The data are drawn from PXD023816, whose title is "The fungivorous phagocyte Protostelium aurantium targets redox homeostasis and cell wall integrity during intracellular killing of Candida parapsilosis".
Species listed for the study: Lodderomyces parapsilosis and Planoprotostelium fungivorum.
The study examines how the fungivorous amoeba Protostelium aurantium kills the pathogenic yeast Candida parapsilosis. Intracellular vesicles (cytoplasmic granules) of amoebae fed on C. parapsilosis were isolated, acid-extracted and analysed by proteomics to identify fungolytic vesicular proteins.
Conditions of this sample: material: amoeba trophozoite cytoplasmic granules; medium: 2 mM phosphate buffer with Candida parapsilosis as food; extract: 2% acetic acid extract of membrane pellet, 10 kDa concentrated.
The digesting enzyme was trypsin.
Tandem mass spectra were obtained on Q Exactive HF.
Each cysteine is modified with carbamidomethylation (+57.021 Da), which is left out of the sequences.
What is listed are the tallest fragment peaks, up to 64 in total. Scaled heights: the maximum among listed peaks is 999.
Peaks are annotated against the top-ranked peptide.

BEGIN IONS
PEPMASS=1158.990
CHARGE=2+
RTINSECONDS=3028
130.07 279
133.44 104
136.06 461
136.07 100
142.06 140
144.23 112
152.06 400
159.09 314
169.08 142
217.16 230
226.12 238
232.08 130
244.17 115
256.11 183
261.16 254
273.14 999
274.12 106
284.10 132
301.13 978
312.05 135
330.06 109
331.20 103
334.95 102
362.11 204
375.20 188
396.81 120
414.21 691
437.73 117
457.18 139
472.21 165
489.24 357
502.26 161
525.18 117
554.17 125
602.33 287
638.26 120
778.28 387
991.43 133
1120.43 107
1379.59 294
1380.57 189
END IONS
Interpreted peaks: y3 (261.16); y4 (375.20); y5 (489.24); y6 (602.33); y9 (991.43); y12 (1379.59); b2 (301.13); b3 (414.21); y5-NH3 (472.21); b2-NH3 (284.10); a2 (273.14); int(PQ) (226.12); int(IC) (274.12); int(CSN) (362.11); int(CSNY) (525.18); imm Y (136.07); imm W (159.09)
Best match: NWICSNYPQYCNDINNGGK, probability 0.90
Matched intensity: 57%
Backbone bonds with an ion: 8 of 18
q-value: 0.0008
Order not fixed by the main ion series: N1-W2, C4-Y7, P8-Y10, C11-D13, G17-K19